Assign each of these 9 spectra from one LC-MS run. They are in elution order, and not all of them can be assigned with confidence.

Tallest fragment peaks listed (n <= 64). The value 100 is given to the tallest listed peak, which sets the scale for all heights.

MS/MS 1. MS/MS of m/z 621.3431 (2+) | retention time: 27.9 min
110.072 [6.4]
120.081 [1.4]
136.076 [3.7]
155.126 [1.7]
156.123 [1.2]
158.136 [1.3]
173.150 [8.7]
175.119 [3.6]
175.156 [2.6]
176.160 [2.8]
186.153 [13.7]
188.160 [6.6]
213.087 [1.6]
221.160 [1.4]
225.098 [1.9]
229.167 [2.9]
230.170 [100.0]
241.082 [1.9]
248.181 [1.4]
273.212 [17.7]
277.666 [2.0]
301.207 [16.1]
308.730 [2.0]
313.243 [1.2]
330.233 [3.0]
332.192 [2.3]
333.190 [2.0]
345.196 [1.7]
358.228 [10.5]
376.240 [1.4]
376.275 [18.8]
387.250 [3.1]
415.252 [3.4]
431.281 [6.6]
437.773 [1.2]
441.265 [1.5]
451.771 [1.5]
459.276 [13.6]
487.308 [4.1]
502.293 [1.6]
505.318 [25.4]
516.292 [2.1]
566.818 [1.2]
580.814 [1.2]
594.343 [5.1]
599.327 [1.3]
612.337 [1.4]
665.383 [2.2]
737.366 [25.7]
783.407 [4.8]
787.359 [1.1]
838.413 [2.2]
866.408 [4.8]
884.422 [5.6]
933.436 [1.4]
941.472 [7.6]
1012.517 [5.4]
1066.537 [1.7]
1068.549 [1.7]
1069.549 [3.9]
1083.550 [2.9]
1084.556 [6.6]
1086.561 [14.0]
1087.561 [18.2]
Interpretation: (tmt)-AGTYDEK(tmt) [90%]
Mass error: +0.9 ppm
Backbone bonds with an ion: 5 of 6
Fragment ions:
110.072 [6.4] "?"
120.081 [1.4] "?"
136.076 [3.7] "imm. Y"
155.126 [1.7] "?"
156.123 [1.2] "?"
158.136 [1.3] "?"
173.150 [8.7] "?"
175.119 [3.6] "?"
175.156 [2.6] "?"
176.160 [2.8] "?"
186.153 [13.7] "?"
188.160 [6.6] "?"
213.087 [1.6] "?"
221.160 [1.4] "?"
225.098 [1.9] "?"
229.167 [2.9] "?"
230.170 [100.0] "tag ion"
241.082 [1.9] "?"
248.181 [1.4] "?"
273.212 [17.7] "a1"
277.666 [2.0] "?"
301.207 [16.1] "b1"
308.730 [2.0] "?"
313.243 [1.2] "?"
330.233 [3.0] "a2"
332.192 [2.3] "?"
333.190 [2.0] "?"
345.196 [1.7] "?"
358.228 [10.5] "b2"
376.240 [1.4] "?"
376.275 [18.8] "y1"
387.250 [3.1] "?"
415.252 [3.4] "?"
431.281 [6.6] "a3"
437.773 [1.2] "?"
441.265 [1.5] "b3-H2O"
451.771 [1.5] "?"
459.276 [13.6] "b3"
487.308 [4.1] "y2-H2O"
502.293 [1.6] "?"
505.318 [25.4] "y2"
516.292 [2.1] "?"
566.818 [1.2] "?"
580.814 [1.2] "?"
594.343 [5.1] "?"
599.327 [1.3] "?"
612.337 [1.4] "p-H2O++"
665.383 [2.2] "?"
737.366 [25.7] "b5"
783.407 [4.8] "y4"
787.359 [1.1] "?"
838.413 [2.2] "a6"
866.408 [4.8] "b6"
884.422 [5.6] "?"
933.436 [1.4] "?"
941.472 [7.6] "y6"
1012.517 [5.4] "?"
1066.537 [1.7] "?"
1068.549 [1.7] "?"
1069.549 [3.9] "?"
1083.550 [2.9] "?"
1084.556 [6.6] "?"
1086.561 [14.0] "?"
1087.561 [18.2] "?"

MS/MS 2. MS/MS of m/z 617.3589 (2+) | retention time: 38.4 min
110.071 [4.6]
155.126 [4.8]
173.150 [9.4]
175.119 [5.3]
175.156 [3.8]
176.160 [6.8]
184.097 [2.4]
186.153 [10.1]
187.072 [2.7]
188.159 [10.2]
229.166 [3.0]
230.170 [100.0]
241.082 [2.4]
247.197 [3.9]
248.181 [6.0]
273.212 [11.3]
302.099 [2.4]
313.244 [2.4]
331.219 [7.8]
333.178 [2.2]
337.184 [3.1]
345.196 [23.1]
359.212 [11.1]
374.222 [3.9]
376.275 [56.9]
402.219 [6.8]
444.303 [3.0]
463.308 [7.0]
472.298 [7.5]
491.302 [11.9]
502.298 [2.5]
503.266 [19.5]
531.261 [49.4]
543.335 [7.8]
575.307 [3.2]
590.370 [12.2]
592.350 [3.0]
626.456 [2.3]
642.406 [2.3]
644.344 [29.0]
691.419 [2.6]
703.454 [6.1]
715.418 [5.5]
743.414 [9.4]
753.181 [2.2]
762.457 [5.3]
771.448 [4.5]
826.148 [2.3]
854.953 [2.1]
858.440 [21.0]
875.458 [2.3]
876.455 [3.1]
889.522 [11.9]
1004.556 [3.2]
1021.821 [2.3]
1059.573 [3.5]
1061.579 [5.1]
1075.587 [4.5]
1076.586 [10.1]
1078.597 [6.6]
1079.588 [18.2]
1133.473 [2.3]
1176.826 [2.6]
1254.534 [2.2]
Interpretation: (tmt)-DGELVDK(tmt) [99%]
Mass error: +1.2 ppm
Backbone bonds with an ion: 6 of 6
Fragment ions:
110.071 [4.6] "?"
155.126 [4.8] "?"
173.150 [9.4] "?"
175.119 [5.3] "?"
175.156 [3.8] "?"
176.160 [6.8] "?"
184.097 [2.4] "?"
186.153 [10.1] "?"
187.072 [2.7] "int(GE)"
188.159 [10.2] "?"
229.166 [3.0] "?"
230.170 [100.0] "tag ion"
241.082 [2.4] "?"
247.197 [3.9] "?"
248.181 [6.0] "?"
273.212 [11.3] "?"
302.099 [2.4] "?"
313.244 [2.4] "?"
331.219 [7.8] "?"
333.178 [2.2] "?"
337.184 [3.1] "?"
345.196 [23.1] "b1"
359.212 [11.1] "?"
374.222 [3.9] "a2"
376.275 [56.9] "y1"
402.219 [6.8] "b2"
444.303 [3.0] "?"
463.308 [7.0] "?"
472.298 [7.5] "?"
491.302 [11.9] "y2"
502.298 [2.5] "?"
503.266 [19.5] "a3"
531.261 [49.4] "b3"
543.335 [7.8] "?"
575.307 [3.2] "?"
590.370 [12.2] "y3"
592.350 [3.0] "?"
626.456 [2.3] "?"
642.406 [2.3] "?"
644.344 [29.0] "b4"
691.419 [2.6] "?"
703.454 [6.1] "y4"
715.418 [5.5] "a5"
743.414 [9.4] "b5"
753.181 [2.2] "?"
762.457 [5.3] "?"
771.448 [4.5] "?"
826.148 [2.3] "?"
854.953 [2.1] "?"
858.440 [21.0] "b6"
875.458 [2.3] "?"
876.455 [3.1] "?"
889.522 [11.9] "y6"
1004.556 [3.2] "?"
1021.821 [2.3] "?"
1059.573 [3.5] "?"
1061.579 [5.1] "?"
1075.587 [4.5] "?"
1076.586 [10.1] "?"
1078.597 [6.6] "?"
1079.588 [18.2] "?"
1133.473 [2.3] "?"
1176.826 [2.6] "?"
1254.534 [2.2] "?"

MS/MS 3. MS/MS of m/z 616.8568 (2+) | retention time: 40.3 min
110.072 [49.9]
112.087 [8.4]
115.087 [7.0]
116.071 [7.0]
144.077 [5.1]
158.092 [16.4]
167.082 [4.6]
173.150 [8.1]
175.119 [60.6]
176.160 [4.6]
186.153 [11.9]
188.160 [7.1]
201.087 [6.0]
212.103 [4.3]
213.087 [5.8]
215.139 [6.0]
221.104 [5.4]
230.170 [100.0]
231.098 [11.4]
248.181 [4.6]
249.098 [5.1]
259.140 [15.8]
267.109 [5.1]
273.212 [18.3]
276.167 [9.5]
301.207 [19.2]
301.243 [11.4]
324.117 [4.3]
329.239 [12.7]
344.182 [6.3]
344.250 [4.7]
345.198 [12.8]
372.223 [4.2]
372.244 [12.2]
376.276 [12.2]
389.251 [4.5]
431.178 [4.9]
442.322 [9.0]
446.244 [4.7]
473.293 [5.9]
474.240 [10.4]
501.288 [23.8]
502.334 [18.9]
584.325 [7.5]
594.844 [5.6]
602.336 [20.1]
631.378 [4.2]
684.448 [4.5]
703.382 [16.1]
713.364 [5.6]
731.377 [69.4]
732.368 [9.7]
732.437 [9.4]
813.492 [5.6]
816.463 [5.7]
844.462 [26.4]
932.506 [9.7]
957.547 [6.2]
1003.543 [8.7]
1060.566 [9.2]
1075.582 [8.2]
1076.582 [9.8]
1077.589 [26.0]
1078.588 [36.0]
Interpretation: (tmt)-AAETELLTR [99%]
Mass error: +1.2 ppm
Backbone bonds with an ion: 8 of 8
Fragment ions:
110.072 [49.9] "?"
112.087 [8.4] "imm. R-NH3"
115.087 [7.0] "?"
116.071 [7.0] "?"
144.077 [5.1] "?"
158.092 [16.4] "y1-NH3"
167.082 [4.6] "?"
173.150 [8.1] "?"
175.119 [60.6] "y1"
176.160 [4.6] "?"
186.153 [11.9] "?"
188.160 [7.1] "?"
201.087 [6.0] "int(AE)"
212.103 [4.3] "?"
213.087 [5.8] "int(ET-H2O)"
215.139 [6.0] "int(LT)"
221.104 [5.4] "?"
230.170 [100.0] "tag ion"
231.098 [11.4] "int(ET)"
248.181 [4.6] "?"
249.098 [5.1] "?"
259.140 [15.8] "y2-NH3"
267.109 [5.1] "?"
273.212 [18.3] "a1"
276.167 [9.5] "y2"
301.207 [19.2] "b1"
301.243 [11.4] "?"
324.117 [4.3] "?"
329.239 [12.7] "?"
344.182 [6.3] "int(TEL)"
344.250 [4.7] "a2"
345.198 [12.8] "?"
372.223 [4.2] "y3-NH3"
372.244 [12.2] "b2"
376.276 [12.2] "?"
389.251 [4.5] "y3"
431.178 [4.9] "int(AETE)"
442.322 [9.0] "?"
446.244 [4.7] "?"
473.293 [5.9] "a3"
474.240 [10.4] "?"
501.288 [23.8] "b3"
502.334 [18.9] "y4"
584.325 [7.5] "b4-H2O"
594.844 [5.6] "?"
602.336 [20.1] "b4"
631.378 [4.2] "y5"
684.448 [4.5] "?"
703.382 [16.1] "a5"
713.364 [5.6] "b5-H2O"
731.377 [69.4] "b5"
732.368 [9.7] "?"
732.437 [9.4] "?"
813.492 [5.6] "?"
816.463 [5.7] "a6"
844.462 [26.4] "b6"
932.506 [9.7] "y8"
957.547 [6.2] "b7"
1003.543 [8.7] "?"
1060.566 [9.2] "?"
1075.582 [8.2] "?"
1076.582 [9.8] "?"
1077.589 [26.0] "?"
1078.588 [36.0] "?"

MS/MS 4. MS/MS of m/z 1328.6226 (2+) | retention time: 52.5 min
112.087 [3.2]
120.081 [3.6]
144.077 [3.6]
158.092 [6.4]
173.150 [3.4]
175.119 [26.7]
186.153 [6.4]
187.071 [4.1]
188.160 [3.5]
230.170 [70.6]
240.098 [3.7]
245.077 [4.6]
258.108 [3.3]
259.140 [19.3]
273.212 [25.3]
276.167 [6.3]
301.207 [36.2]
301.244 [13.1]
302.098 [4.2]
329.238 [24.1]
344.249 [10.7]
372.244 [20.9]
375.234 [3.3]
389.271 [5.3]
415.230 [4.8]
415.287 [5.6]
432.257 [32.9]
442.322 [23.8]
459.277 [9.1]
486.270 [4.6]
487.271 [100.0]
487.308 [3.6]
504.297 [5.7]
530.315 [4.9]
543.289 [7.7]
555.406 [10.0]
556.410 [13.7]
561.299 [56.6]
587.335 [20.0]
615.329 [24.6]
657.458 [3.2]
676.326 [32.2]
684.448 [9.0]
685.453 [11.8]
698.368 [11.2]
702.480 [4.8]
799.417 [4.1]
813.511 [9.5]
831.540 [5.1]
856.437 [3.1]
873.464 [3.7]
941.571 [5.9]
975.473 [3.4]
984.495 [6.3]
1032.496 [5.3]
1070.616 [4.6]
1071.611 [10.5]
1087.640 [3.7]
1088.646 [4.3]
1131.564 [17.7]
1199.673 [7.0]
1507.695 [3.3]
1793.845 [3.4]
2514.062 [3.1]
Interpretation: (tmt)-AADQM(ox)TGQTFNDVGALDDEGVTR [98%]
Mass error: +0.8 ppm
Backbone bonds with an ion: 15 of 22
Fragment ions:
112.087 [3.2] "imm. R-NH3"
120.081 [3.6] "imm. F"
144.077 [3.6] "?"
158.092 [6.4] "y1-NH3"
173.150 [3.4] "?"
175.119 [26.7] "y1"
186.153 [6.4] "?"
187.071 [4.1] "int(AD)"
188.160 [3.5] "?"
230.170 [70.6] "tag ion"
240.098 [3.7] "?"
245.077 [4.6] "int(DE)"
258.108 [3.3] "?"
259.140 [19.3] "y2-NH3"
273.212 [25.3] "a1"
276.167 [6.3] "y2"
301.207 [36.2] "b1"
301.244 [13.1] "?"
302.098 [4.2] "int(DEG)"
329.238 [24.1] "?"
344.249 [10.7] "a2"
372.244 [20.9] "b2"
375.234 [3.3] "y3"
389.271 [5.3] "?"
415.230 [4.8] "y4-NH3"
415.287 [5.6] "?"
432.257 [32.9] "y4"
442.322 [23.8] "?"
459.277 [9.1] "a3"
486.270 [4.6] "?"
487.271 [100.0] "b3"
487.308 [3.6] "?"
504.297 [5.7] "?"
530.315 [4.9] "?"
543.289 [7.7] "y5-H2O"
555.406 [10.0] "?"
556.410 [13.7] "?"
561.299 [56.6] "y5"
587.335 [20.0] "a4"
615.329 [24.6] "b4"
657.458 [3.2] "?"
676.326 [32.2] "y6"
684.448 [9.0] "?"
685.453 [11.8] "?"
698.368 [11.2] "b5-CH4SO"
702.480 [4.8] "?"
799.417 [4.1] "b6-CH4SO"
813.511 [9.5] "?"
831.540 [5.1] "?"
856.437 [3.1] "b7-CH4SO"
873.464 [3.7] "?"
941.571 [5.9] "?"
975.473 [3.4] "y9"
984.495 [6.3] "b8-CH4SO"
1032.496 [5.3] "y10"
1070.616 [4.6] "?"
1071.611 [10.5] "?"
1087.640 [3.7] "?"
1088.646 [4.3] "?"
1131.564 [17.7] "y11"
1199.673 [7.0] "?"
1507.695 [3.3] "y14"
1793.845 [3.4] "y17"
2514.062 [3.1] "?"

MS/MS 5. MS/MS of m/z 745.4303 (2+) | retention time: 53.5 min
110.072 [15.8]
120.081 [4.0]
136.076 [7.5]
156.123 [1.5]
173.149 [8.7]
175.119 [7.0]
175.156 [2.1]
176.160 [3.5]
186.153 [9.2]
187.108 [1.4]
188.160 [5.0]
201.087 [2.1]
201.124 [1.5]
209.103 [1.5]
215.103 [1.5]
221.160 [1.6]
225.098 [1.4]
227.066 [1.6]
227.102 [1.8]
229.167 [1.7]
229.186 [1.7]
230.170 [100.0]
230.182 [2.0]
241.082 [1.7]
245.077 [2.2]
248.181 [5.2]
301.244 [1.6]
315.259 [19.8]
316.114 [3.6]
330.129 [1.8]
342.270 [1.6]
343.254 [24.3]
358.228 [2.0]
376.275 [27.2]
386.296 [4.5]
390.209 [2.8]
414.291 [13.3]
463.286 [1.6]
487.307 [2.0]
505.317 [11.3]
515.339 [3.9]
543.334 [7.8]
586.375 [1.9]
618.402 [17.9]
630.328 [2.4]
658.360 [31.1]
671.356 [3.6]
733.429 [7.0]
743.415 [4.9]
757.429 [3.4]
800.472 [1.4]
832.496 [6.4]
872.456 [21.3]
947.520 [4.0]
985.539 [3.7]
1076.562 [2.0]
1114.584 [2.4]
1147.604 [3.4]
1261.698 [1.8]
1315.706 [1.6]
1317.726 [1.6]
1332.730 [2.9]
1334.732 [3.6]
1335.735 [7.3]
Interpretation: (tmt)-LAEDVDLEK(tmt) [99%]
Mass error: +1.3 ppm
Backbone bonds with an ion: 8 of 8
Fragment ions:
110.072 [15.8] "?"
120.081 [4.0] "?"
136.076 [7.5] "?"
156.123 [1.5] "?"
173.149 [8.7] "?"
175.119 [7.0] "?"
175.156 [2.1] "?"
176.160 [3.5] "?"
186.153 [9.2] "?"
187.108 [1.4] "int(DV-CO)"
188.160 [5.0] "?"
201.087 [2.1] "int(AE)"
201.124 [1.5] "?"
209.103 [1.5] "?"
215.103 [1.5] "int(DV)"
221.160 [1.6] "?"
225.098 [1.4] "?"
227.066 [1.6] "int(ED-H2O)"
227.102 [1.8] "?"
229.167 [1.7] "?"
229.186 [1.7] "?"
230.170 [100.0] "tag ion"
230.182 [2.0] "?"
241.082 [1.7] "?"
245.077 [2.2] "int(ED)"
248.181 [5.2] "?"
301.244 [1.6] "?"
315.259 [19.8] "a1"
316.114 [3.6] "int(AED)"
330.129 [1.8] "int(DVD)"
342.270 [1.6] "?"
343.254 [24.3] "b1"
358.228 [2.0] "?"
376.275 [27.2] "y1"
386.296 [4.5] "a2"
390.209 [2.8] "?"
414.291 [13.3] "b2"
463.286 [1.6] "?"
487.307 [2.0] "y2-H2O"
505.317 [11.3] "y2"
515.339 [3.9] "a3"
543.334 [7.8] "b3"
586.375 [1.9] "?"
618.402 [17.9] "y3"
630.328 [2.4] "?"
658.360 [31.1] "b4"
671.356 [3.6] "?"
733.429 [7.0] "y4"
743.415 [4.9] "?"
757.429 [3.4] "b5"
800.472 [1.4] "?"
832.496 [6.4] "y5"
872.456 [21.3] "b6"
947.520 [4.0] "y6"
985.539 [3.7] "b7"
1076.562 [2.0] "y7"
1114.584 [2.4] "b8"
1147.604 [3.4] "y8"
1261.698 [1.8] "?"
1315.706 [1.6] "?"
1317.726 [1.6] "?"
1332.730 [2.9] "?"
1334.732 [3.6] "?"
1335.735 [7.3] "?"

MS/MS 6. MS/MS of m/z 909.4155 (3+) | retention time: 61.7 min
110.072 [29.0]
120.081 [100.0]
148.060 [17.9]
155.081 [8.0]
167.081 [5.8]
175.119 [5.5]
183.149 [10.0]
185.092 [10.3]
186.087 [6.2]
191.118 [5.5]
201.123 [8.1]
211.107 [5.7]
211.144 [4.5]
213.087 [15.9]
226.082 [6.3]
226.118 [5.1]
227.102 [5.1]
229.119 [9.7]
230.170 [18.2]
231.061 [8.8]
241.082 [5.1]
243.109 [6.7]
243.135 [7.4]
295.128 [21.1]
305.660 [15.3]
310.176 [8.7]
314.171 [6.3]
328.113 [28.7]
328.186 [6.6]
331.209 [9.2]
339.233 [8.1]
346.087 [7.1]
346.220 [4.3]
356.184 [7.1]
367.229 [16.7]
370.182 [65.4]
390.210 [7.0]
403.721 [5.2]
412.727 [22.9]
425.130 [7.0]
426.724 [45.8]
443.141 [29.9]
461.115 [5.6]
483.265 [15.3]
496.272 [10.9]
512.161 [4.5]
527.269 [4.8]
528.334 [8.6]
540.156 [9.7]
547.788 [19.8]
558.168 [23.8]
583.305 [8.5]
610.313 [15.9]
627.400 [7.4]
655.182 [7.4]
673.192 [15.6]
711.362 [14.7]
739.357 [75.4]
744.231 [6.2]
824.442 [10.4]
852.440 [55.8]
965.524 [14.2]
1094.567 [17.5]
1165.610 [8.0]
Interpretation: (tmt)-HENEILEAANQPLPDDDDDAFE [45%]; alternatively (tmt)-HENEIIEAANQPLPDDDDDAFE [45%]
Fragment ions (first sequence):
110.072 [29.0] "imm. H"
120.081 [100.0] "imm. F"
148.060 [17.9] "y1"
155.081 [8.0] "?"
167.081 [5.8] "?"
175.119 [5.5] "?"
183.149 [10.0] "int(PL-CO)"
185.092 [10.3] "int(PD-CO)"
186.087 [6.2] "int(AN)"
191.118 [5.5] "?"
201.123 [8.1] "?"
211.107 [5.7] "?"
211.144 [4.5] "int(PL)"
213.087 [15.9] "int(PD)"
226.082 [6.3] "?"
226.118 [5.1] "int(QP)"
227.102 [5.1] "?"
229.119 [9.7] "?"
230.170 [18.2] "tag ion"
231.061 [8.8] "int(DD)"
241.082 [5.1] "?"
243.109 [6.7] "int(NQ)"
243.135 [7.4] "int(EI)"
295.128 [21.1] "y2"
305.660 [15.3] "b3++"
310.176 [8.7] "?"
314.171 [6.3] "int(LEA)"
328.113 [28.7] "int(PDD)"
328.186 [6.6] "?"
331.209 [9.2] "?"
339.233 [8.1] "a1"
346.087 [7.1] "int(DDD)"
346.220 [4.3] "?"
356.184 [7.1] "?"
367.229 [16.7] "b1"
370.182 [65.4] "b4++"
390.210 [7.0] "?"
403.721 [5.2] "?"
412.727 [22.9] "?"
425.130 [7.0] "?"
426.724 [45.8] "b5++"
443.141 [29.9] "int(PDDD)"
461.115 [5.6] "int(DDDD)"
483.265 [15.3] "b6++"
496.272 [10.9] "b2"
512.161 [4.5] "?"
527.269 [4.8] "?"
528.334 [8.6] "?"
540.156 [9.7] "?"
547.788 [19.8] "b7++"
558.168 [23.8] "int(PDDDD)"
583.305 [8.5] "b8++"
610.313 [15.9] "b3"
627.400 [7.4] "?"
655.182 [7.4] "?"
673.192 [15.6] "int(PDDDDD)"
711.362 [14.7] "a4"
739.357 [75.4] "b4"
744.231 [6.2] "?"
824.442 [10.4] "a5"
852.440 [55.8] "b5"
965.524 [14.2] "b6"
1094.567 [17.5] "b7"
1165.610 [8.0] "b8"

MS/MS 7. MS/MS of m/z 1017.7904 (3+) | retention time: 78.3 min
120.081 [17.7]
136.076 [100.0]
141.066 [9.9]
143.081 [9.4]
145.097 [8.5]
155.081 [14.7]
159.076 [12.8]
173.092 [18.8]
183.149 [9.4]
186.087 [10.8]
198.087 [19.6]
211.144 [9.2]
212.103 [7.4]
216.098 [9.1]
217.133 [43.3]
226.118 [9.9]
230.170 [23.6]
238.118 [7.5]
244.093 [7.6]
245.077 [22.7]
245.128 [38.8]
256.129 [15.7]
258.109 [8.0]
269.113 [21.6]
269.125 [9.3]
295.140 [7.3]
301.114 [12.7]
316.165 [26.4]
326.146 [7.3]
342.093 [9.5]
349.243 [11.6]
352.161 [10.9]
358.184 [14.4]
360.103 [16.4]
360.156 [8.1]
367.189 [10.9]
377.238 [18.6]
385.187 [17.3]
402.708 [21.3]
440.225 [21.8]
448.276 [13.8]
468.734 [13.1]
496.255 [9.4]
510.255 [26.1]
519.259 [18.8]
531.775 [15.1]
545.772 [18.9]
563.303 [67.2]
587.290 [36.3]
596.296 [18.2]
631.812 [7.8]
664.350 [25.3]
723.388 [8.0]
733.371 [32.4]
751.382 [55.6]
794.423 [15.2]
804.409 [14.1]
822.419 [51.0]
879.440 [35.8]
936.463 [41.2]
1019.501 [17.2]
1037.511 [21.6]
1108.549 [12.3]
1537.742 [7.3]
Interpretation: (tmt)-FADTSAGGTATAAADPFASAGGADEDDLYS [90%]
Mass error: +0.8 ppm
Backbone bonds with an ion: 12 of 29
Fragment ions:
120.081 [17.7] "imm. F"
136.076 [100.0] "imm. Y"
141.066 [9.9] "int(SA-H2O)"
143.081 [9.4] "int(AA)"
145.097 [8.5] "int(TA-CO)"
155.081 [14.7] "int(TA-H2O)"
159.076 [12.8] "int(SA)"
173.092 [18.8] "int(TA)"
183.149 [9.4] "?"
186.087 [10.8] "int(AGG)"
198.087 [19.6] "int(SAG-H2O)"
211.144 [9.2] "?"
212.103 [7.4] "?"
216.098 [9.1] "int(SAG)"
217.133 [43.3] "int(PF-CO)"
226.118 [9.9] "?"
230.170 [23.6] "tag ion"
238.118 [7.5] "?"
244.093 [7.6] "int(GAD)"
245.077 [22.7] "int(DE)"
245.128 [38.8] "int(PF)"
256.129 [15.7] "?"
258.109 [8.0] "int(AAD)"
269.113 [21.6] "y2"
269.125 [9.3] "?"
295.140 [7.3] "?"
301.114 [12.7] "int(GGAD)"
316.165 [26.4] "int(PFA)"
326.146 [7.3] "?"
342.093 [9.5] "int(DED-H2O)"
349.243 [11.6] "a1"
352.161 [10.9] "?"
358.184 [14.4] "?"
360.103 [16.4] "int(DED)"
360.156 [8.1] "int(DPF)"
367.189 [10.9] "?"
377.238 [18.6] "b1"
385.187 [17.3] "?"
402.708 [21.3] "?"
440.225 [21.8] "?"
448.276 [13.8] "b2"
468.734 [13.1] "?"
496.255 [9.4] "?"
510.255 [26.1] "?"
519.259 [18.8] "?"
531.775 [15.1] "?"
545.772 [18.9] "?"
563.303 [67.2] "b3"
587.290 [36.3] "?"
596.296 [18.2] "?"
631.812 [7.8] "?"
664.350 [25.3] "b4"
723.388 [8.0] "a5"
733.371 [32.4] "b5-H2O"
751.382 [55.6] "b5"
794.423 [15.2] "a6"
804.409 [14.1] "b6-H2O"
822.419 [51.0] "b6"
879.440 [35.8] "b7"
936.463 [41.2] "b8"
1019.501 [17.2] "b9-H2O"
1037.511 [21.6] "b9"
1108.549 [12.3] "b10"
1537.742 [7.3] "b15"

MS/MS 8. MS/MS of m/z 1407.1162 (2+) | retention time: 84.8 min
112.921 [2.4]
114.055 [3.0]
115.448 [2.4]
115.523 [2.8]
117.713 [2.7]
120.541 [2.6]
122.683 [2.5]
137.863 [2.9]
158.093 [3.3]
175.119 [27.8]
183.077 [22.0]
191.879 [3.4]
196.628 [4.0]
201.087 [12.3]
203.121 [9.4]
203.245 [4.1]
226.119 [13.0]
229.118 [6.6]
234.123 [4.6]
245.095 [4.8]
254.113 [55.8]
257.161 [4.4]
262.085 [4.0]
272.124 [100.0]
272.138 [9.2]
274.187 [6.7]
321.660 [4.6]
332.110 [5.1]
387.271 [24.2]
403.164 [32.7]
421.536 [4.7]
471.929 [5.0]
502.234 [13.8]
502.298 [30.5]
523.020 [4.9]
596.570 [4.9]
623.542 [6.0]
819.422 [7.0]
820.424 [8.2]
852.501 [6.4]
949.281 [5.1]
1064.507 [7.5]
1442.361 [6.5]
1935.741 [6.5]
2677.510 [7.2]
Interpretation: (ac)-ASAMVEDANFEDDQLANMTTDDIVR [90%]
Mass error: +0.4 ppm
Backbone bonds with an ion: 11 of 24
Fragment ions:
112.921 [2.4] "?"
114.055 [3.0] "b1"
115.448 [2.4] "?"
115.523 [2.8] "?"
117.713 [2.7] "?"
120.541 [2.6] "?"
122.683 [2.5] "?"
137.863 [2.9] "?"
158.093 [3.3] "y1-NH3"
175.119 [27.8] "y1"
183.077 [22.0] "b2-H2O"
191.879 [3.4] "?"
196.628 [4.0] "?"
201.087 [12.3] "b2"
203.121 [9.4] "?"
203.245 [4.1] "?"
226.119 [13.0] "?"
229.118 [6.6] "int(VE)"
234.123 [4.6] "?"
245.095 [4.8] "?"
254.113 [55.8] "b3-H2O"
257.161 [4.4] "y2-NH3"
262.085 [4.0] "?"
272.124 [100.0] "b3"
272.138 [9.2] "?"
274.187 [6.7] "y2"
321.660 [4.6] "?"
332.110 [5.1] "int(TDD)"
387.271 [24.2] "y3"
403.164 [32.7] "b4"
421.536 [4.7] "?"
471.929 [5.0] "?"
502.234 [13.8] "b5"
502.298 [30.5] "y4"
523.020 [4.9] "?"
596.570 [4.9] "?"
623.542 [6.0] "?"
819.422 [7.0] "y7"
820.424 [8.2] "?"
852.501 [6.4] "?"
949.281 [5.1] "?"
1064.507 [7.5] "y9"
1442.361 [6.5] "?"
1935.741 [6.5] "?"
2677.510 [7.2] "?"

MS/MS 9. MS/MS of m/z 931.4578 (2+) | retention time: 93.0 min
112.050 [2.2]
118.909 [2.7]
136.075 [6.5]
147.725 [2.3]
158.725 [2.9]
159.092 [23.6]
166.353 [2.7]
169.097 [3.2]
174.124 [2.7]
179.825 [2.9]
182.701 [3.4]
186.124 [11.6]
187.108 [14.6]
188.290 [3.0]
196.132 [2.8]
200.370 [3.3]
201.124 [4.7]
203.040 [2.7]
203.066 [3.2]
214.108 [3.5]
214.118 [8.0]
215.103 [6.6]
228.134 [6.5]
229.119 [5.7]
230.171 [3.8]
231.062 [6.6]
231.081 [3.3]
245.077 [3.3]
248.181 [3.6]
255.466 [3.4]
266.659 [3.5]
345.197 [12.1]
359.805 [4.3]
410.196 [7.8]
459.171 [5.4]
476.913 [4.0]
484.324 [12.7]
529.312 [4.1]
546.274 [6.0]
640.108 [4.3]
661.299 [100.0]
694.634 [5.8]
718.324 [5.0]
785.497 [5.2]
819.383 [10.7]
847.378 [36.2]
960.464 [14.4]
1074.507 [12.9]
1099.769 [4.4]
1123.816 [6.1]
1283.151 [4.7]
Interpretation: (tmt)-DSNDWLNVDDIDVI [90%]
Mass error: +3.6 ppm
Backbone bonds with an ion: 6 of 13
Fragment ions:
112.050 [2.2] "?"
118.909 [2.7] "?"
136.075 [6.5] "?"
147.725 [2.3] "?"
158.725 [2.9] "?"
159.092 [23.6] "imm. W"
166.353 [2.7] "?"
169.097 [3.2] "?"
174.124 [2.7] "?"
179.825 [2.9] "?"
182.701 [3.4] "?"
186.124 [11.6] "int(NV-CO)"
187.108 [14.6] "int(VD-CO)"
188.290 [3.0] "?"
196.132 [2.8] "?"
200.370 [3.3] "?"
201.124 [4.7] "int(DI-CO)"
203.040 [2.7] "?"
203.066 [3.2] "int(DD-CO)"
214.108 [3.5] "?"
214.118 [8.0] "int(NV)"
215.103 [6.6] "int(VD)"
228.134 [6.5] "int(LN)"
229.119 [5.7] "int(DI)"
230.171 [3.8] "tag ion"
231.062 [6.6] "int(DD)"
231.081 [3.3] "?"
245.077 [3.3] "?"
248.181 [3.6] "?"
255.466 [3.4] "?"
266.659 [3.5] "?"
345.197 [12.1] "b1"
359.805 [4.3] "?"
410.196 [7.8] "?"
459.171 [5.4] "int(DDID)"
476.913 [4.0] "?"
484.324 [12.7] "?"
529.312 [4.1] "?"
546.274 [6.0] "b3"
640.108 [4.3] "?"
661.299 [100.0] "b4"
694.634 [5.8] "?"
718.324 [5.0] "?"
785.497 [5.2] "?"
819.383 [10.7] "a5"
847.378 [36.2] "b5"
960.464 [14.4] "b6"
1074.507 [12.9] "b7"
1099.769 [4.4] "?"
1123.816 [6.1] "?"
1283.151 [4.7] "?"

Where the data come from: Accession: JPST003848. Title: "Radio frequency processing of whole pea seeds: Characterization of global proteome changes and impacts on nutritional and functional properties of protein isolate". This one is from Lathyrus oleraceus subsp. oleraceus. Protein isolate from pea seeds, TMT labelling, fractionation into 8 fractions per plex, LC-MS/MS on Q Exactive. Conditions of this sample: material: seed protein isolate. Cleaved with trypsin. Spectra from Q Exactive, fragmentation method HCD.